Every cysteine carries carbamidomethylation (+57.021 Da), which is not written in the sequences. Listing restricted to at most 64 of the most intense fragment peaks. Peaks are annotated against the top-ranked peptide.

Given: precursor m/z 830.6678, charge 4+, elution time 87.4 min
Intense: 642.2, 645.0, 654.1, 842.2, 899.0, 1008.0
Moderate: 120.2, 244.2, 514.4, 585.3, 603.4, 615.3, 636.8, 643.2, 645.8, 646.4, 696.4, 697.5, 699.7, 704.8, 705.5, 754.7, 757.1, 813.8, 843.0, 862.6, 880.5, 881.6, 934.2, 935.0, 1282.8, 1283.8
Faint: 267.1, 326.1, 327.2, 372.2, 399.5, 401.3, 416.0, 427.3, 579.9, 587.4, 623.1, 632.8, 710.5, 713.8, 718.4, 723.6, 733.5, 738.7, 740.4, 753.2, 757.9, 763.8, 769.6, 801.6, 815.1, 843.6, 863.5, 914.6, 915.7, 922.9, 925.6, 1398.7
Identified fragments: {"F immonium": 120.2, "y2": 244.2, "a2": 267.1, "y3": 372.2, "y6²⁺": 401.3, "y8²⁺": 514.4, "b10²⁺": 603.4, "y5": 615.3, "y17³⁺": 623.1, "y11²⁺": 642.2, "b11-H2O²⁺": 645.0, "b5": 646.4, "b11²⁺": 654.1, "y12²⁺": 699.7, "b6": 733.5, "y13²⁺": 757.1, "y6": 801.6, "y14²⁺": 813.8, "y15²⁺": 842.2, "b7-H2O": 862.6, "b7-H2O 13C": 863.5, "b7": 880.5, "y16²⁺": 899.0, "y7": 914.6, "y17²⁺": 934.2, "y18²⁺": 1008.0, "y11": 1282.8, "y11 13C": 1283.8}
First choice: MYIHTSFPNNTFALGLDDPGTILWQDKPK 99%
PTMs: none
Theoretical neutral mass: 3318.6383 Da
Intensity explained: 66%
Bonds covered: 18 of 28
From protein: Methanol dehydrogenase, alpha subunit (mxaF, A0A1P8QPB7)
Species: Methylorubrum extorquens
Observed mass: 3318.642 Da
Order not fixed by the main ion series: M1-T5, P8-N10, P19-T21, Q25-D26, P28-K29

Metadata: The sample originates from Methylorubrum extorquens PA1. Recorded for this sample: strain: PA1; material: bacterial cells. Digest: trypsin. MS2 spectra: HCD, acquired on Orbitrap Fusion. Fragment tolerance: 0.5 m/z.